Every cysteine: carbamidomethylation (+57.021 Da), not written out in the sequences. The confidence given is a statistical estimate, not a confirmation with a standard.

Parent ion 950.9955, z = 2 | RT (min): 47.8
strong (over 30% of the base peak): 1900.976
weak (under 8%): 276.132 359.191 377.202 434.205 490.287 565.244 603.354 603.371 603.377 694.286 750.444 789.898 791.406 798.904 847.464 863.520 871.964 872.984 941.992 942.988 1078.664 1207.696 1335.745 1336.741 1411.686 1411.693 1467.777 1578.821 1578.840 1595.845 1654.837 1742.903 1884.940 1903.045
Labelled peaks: 377.202 y3 +ETK, 490.287 y4 +L, 603.371 y5 +L, 750.444 y6 +F, 863.520 y7 +L, 1078.664 y9 +SK, 1207.696 y10 +E, 1336.741 y11 +E, 1467.777 y12 +M, 1595.845 y13 +Q, 1742.903 y14 +F, 871.964 y14^2+, 434.205 b4, 565.244 b5 +M, 694.286 b6 +E, 1411.693 b12, 359.191 y3-H2O, 1578.821 y13-NH3, 789.898 y13-NH3^2+, 941.992 prec-H2O^2+, 1900.976 prec
Proposed sequence: SAFQMEESKLFLLETK
Match probability: 99%
PTMs: none | Chemical formula: C86H137N19O27S | Error: +5.9 ppm | Explained intensity: 88% | Bonds covered: 11 of 15 | Protein match: Imidazolonepropionase (D1632_17400, A0A3M7L651) | Taxon: Chryseobacterium nematophagum | Measured neutral mass: 1899.976 Da | Order not fixed by the main ion series: S1-A2, S8-K9, E14-K16

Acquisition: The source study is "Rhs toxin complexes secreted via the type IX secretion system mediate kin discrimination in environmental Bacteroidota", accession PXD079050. The sample material stems from Chryseobacterium nematophagum. The sample: material: culture supernatant (secreted proteins); time: overnight culture; extract: TCA precipitation. Digestion: trypsin. MS used: timsTOF HT.